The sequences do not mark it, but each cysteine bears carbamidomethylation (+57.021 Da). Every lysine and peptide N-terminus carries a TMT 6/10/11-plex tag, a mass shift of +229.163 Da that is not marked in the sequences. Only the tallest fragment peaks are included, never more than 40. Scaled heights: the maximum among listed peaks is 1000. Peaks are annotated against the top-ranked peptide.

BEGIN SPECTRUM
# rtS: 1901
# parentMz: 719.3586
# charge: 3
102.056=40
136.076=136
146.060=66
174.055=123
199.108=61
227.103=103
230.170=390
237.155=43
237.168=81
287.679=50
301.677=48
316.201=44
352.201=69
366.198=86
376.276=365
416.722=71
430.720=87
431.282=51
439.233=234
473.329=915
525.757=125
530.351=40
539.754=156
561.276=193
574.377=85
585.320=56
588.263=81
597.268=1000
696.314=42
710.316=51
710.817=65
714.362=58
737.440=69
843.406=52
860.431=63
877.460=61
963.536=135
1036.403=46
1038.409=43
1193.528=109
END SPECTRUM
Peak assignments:
376.28	y1 +K
473.33	y2 +P
237.17	y2(2+)
574.38	y3 +T
737.44	y4 +Y
963.54	y6 +PE
237.16	b2(2+) +SR
301.68	b3(2+) +E
366.20	b4(2+) +E
860.43	b5 +E
430.72	b5(2+)
539.75	b6(2+) +W(+31.99)
1193.53	b7 +D
597.27	b7(2+)
710.32	b9(2+) +PE
585.32	b3-17
714.36	b4-17
843.41	b5-17
588.26	b7-18(2+)
199.11	internal TP
227.10	internal PE
102.06	E immonium
136.08	Y immonium
230.17	intact tag
710.82	b9(2+) M+1
Best match: SREEEW(+31.99)DPEYTPK
Conf.: fairly high
Modifications: dioxidation on W6; Chemical formula: C89[13C]8H144N20[15N]2O33; Precursor error: +3.0 ppm; Explained intensity: 77%; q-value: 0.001; Source protein: Thyroid hormone receptor-associated protein 3 (Thrap3, Q569Z6); Measured neutral mass: 2155.054 Da

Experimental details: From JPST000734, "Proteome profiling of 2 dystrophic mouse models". Sample: Mus musculus. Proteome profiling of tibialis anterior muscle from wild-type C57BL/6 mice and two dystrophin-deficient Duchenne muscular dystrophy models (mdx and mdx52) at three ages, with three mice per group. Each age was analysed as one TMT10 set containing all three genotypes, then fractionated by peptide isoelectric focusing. Sample conditions: strain: C57BL/6 background; material: tibialis anterior muscle; health: mixed: healthy and Duchenne muscular dystrophy models; time: 80 weeks of age; multiplexed genotypes: wild type, mdx, mdx52 (3 mice each); fraction: IEF fraction 35. Cleavage enzyme: trypsin. The measurements used Q Exactive as the mass spectrometer and HCD for fragmentation.